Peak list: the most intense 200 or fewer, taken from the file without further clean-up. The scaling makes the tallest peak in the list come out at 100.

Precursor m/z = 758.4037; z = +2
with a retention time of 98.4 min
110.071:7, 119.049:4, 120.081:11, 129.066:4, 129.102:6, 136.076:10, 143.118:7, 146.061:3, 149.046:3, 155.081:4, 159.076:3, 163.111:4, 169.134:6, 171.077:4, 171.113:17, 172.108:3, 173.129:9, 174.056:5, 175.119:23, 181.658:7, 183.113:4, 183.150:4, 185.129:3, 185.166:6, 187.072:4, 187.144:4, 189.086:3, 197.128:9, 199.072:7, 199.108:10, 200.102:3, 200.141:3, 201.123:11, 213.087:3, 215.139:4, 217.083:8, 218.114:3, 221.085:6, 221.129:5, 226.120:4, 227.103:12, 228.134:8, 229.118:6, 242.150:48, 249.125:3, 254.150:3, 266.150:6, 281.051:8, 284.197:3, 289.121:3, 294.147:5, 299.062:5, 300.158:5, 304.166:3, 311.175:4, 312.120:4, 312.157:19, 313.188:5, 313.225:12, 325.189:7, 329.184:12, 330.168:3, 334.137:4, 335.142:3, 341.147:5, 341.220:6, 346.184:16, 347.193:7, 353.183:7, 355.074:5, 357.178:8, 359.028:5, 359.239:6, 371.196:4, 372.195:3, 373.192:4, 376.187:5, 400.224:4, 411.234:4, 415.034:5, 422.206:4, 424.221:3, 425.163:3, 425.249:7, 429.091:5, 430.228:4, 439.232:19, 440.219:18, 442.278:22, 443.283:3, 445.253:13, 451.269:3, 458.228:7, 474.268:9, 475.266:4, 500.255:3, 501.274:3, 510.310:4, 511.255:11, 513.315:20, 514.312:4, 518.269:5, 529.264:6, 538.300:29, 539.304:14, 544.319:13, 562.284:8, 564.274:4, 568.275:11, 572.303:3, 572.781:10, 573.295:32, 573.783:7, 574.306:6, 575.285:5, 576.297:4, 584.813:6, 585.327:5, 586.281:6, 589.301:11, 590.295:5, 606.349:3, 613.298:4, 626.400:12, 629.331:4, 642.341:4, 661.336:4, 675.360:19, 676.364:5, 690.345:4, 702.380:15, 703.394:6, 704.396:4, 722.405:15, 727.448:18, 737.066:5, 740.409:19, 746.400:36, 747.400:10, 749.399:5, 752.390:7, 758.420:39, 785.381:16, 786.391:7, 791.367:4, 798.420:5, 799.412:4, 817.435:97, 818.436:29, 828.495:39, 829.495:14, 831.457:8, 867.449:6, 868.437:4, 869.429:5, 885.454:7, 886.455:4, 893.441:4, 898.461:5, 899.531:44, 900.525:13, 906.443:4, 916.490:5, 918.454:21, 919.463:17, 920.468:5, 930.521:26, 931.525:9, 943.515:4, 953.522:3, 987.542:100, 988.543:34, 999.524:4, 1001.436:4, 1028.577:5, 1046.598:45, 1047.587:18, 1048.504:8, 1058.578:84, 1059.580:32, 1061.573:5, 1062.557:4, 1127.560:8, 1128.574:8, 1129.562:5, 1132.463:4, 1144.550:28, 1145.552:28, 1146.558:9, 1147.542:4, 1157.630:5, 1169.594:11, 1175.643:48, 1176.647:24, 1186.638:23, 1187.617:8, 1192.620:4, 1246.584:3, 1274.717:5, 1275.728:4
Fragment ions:
- y1, 175.119
- a2, 189.086
- b2-18, 199.072
- b2, 217.083
- internal SLQ-18, 311.175
- b3-18, 312.157
- internal LQA, 313.188
- internal SLQ, 329.184
- b3, 330.168
- y3, 346.184
- internal AAMV, 373.192
- a4, 430.228
- b4-18, 440.219
- y4, 445.253
- b4, 458.228
- b5-18, 511.255
- b5, 529.264
- y5, 544.319
- b6-18, 568.275
- b6, 586.281
- y6, 675.360
- y6 M+1, 676.364
- y7, 746.400
- y7 M+1, 747.400
- parent-18^2, 749.399
- b8-18, 752.390
- y8, 817.435
- y8 M+1, 818.436
- y9, 930.521
- y9 M+1, 931.525
- y10, 987.542
- y10 M+1, 988.543
- y11, 1058.578
- y11 M+1, 1059.580
- y12, 1186.638
Proposed peptides: {"ESLQAGIAAMVVGNR": "99%"}
Mods: none | Chemical formula: C63H110N20O21S | Monoisotopic mass: 1514.7875 Da | Matched intensity: 34% | Cleavages seen: 12 of 14 | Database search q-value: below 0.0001 | Protein: Methionine aminopeptidase 1 (map-1, P9WK21) | Protein positions: 140-154
Another precursor seems to contribute: IGAVEFATTIAPGLR, 2+, precursor 758.43. Ions: b2 171.113, b3 242.150, b4 341.220, y4 442.278, y5 513.315, y6 626.400, y7 727.448, y8 828.495, y9 899.531, y10 1046.598, y11 1175.643, y12 1274.717

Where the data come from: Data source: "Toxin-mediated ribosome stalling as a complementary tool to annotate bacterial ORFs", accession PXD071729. Organism of origin: Mycobacterium tuberculosis H37Rv. The protease used was trypsin. Acquisition was done on Orbitrap Eclipse.